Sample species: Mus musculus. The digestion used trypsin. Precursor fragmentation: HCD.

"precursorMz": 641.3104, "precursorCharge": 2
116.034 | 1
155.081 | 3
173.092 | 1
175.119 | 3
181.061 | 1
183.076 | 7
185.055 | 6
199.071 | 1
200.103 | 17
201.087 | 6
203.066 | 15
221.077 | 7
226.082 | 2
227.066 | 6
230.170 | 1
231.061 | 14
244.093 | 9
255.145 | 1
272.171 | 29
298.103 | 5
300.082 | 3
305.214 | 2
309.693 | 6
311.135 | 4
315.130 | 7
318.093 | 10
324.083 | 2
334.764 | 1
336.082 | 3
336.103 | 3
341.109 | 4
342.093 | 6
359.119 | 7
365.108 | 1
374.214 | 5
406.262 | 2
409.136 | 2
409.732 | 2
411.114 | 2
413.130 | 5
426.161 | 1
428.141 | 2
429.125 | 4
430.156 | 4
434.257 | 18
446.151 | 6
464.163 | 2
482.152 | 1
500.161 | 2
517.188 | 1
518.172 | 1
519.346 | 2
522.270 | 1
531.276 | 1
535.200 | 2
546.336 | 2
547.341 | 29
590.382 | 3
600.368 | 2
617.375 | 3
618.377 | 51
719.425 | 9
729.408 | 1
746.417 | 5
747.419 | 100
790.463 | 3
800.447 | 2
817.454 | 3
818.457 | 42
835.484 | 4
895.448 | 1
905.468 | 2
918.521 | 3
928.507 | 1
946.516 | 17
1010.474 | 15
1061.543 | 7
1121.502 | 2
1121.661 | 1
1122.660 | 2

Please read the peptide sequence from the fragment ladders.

Precursor m/z 641.3104 at 2+ works out to 1280.606 Da neutral mass.

The y ladder begins at 19.018 (water plus a proton) and is read from the C-terminus:
y2 221.077: +202.059 = a gap (could be A + M, or D + S, in either order)
y3 336.103: +115.026 = D
y4 464.163: +128.060 = Q
y5 535.200: +71.037 = A
Remaining mass between the last y ion and MH+: 746.41 = a gap, not read here

Series: b; read from: N-terminus; start: a proton (1.007):
b1 434.257: +433.250 = E with the terminal +304.21
b2 547.341: +113.084 = L/I
b3 618.377: +71.036 = A
b4 747.419: +129.042 = E
b5 818.457: +71.038 = A
b6 946.516: +128.059 = Q
b7 1061.543: +115.027 = D
Remainder from the last b ion to MH+ minus water: 202.06 = a gap (could be A + M, or D + S, in either order)

Putting the steps together: (tmtpro)-ELAEAQD[gap 202.059]. This is not a full sequence. Read L as L or I.

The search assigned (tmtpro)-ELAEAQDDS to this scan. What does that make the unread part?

202.059 Da is DS, whose residues add up to 202.059.
Its calculated mass is 1280.606 Da, and the precursor gives 1280.606.

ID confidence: confident, 99%
Labelled peaks: b4 747.419; b3 618.377; b5 818.457; b2 547.341; b1 434.257; internal-AQ 200.103; b6 946.516; y2-H2O 203.066; internal-DD 231.061; y3-H2O 318.093; internal-QD 244.093; a4 719.425; internal-AE-H2O 183.076; b7 1061.543; y2 221.077; internal-AQD 315.130; internal-QDD 359.119; internal-AE 201.087; y4-H2O 446.151; internal-AQDD 430.156; a6 918.521; a5 790.463; a3 590.382; y3 336.103; y4 464.163; b5-H2O 800.447; a2 519.346; whole tag 305.214; a1 406.262; y5 535.200; b3-H2O 600.368; y5-H2O 517.188; internal-AE-CO 173.092; b4-H2O 729.408; y5-NH3 518.172; b6-H2O 928.507